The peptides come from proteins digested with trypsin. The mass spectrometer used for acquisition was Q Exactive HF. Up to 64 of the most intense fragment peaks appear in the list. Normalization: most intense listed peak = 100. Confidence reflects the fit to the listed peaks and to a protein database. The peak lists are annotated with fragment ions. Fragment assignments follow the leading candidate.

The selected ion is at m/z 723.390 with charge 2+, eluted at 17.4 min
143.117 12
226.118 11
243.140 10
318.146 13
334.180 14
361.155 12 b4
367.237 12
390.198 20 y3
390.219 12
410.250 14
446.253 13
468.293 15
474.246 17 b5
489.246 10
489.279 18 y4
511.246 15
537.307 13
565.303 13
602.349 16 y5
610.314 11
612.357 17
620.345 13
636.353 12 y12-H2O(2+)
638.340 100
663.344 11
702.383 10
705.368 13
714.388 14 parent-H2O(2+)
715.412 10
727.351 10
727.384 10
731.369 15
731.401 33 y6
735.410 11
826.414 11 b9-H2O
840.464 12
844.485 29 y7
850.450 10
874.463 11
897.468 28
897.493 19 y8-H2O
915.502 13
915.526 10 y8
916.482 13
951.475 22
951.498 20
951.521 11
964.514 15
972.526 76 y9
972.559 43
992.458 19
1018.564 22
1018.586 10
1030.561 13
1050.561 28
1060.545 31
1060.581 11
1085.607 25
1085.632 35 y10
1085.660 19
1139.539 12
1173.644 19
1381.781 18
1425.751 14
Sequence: GVGM(+15.99)LGAIELVQDK
Conf.: 0.99
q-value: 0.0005; Precursor neutral mass: 1444.765 Da; Residues whose order the peaks leave open: G1-M4, Q12-K14